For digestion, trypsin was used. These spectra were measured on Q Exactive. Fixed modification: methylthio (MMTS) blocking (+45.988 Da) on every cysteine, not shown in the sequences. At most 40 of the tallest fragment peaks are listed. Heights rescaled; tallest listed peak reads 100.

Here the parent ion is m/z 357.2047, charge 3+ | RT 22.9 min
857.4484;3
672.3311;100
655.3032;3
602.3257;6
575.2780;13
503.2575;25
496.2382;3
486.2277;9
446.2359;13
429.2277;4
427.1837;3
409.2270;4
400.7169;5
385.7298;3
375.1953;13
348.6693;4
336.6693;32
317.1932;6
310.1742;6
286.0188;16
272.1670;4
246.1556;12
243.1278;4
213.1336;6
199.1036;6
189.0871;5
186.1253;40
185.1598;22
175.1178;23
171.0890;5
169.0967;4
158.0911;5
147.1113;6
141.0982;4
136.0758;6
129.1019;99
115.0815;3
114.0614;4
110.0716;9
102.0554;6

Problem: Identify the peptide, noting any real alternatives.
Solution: VLGKPEEAAR, 0.99

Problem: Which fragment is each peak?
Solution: 672.3311 (y6) | 186.1253 (internal-GK) | 336.6693 (y6^2) | 175.1178 (y1) | 446.2359 (y4) | 575.2780 (y5) | 246.1556 (y2) | 102.0554 (imm(E)) | 317.1932 (y3) | 158.0911 (y1-NH3) | 400.7169 (y7^2) | 429.2277 (y8^2) | 655.3032 (y6-NH3) | 857.4484 (y8) | 427.1837 (internal-PEEA)

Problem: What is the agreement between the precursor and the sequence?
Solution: Using the theoretical m/z of 357.2049, one obtains an error of -0.5 ppm.

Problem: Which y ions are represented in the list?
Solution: y1, y2, y3, y4, y5, y6, y7 and y8.

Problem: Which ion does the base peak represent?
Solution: The annotation at m/z 672.3311 is y6, which stands for the last 6 residues (PEEAAR), charge 1+.

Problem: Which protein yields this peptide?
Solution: Glutathione synthetase (GSS, A0A8V0ZV37), residues 190 to 199.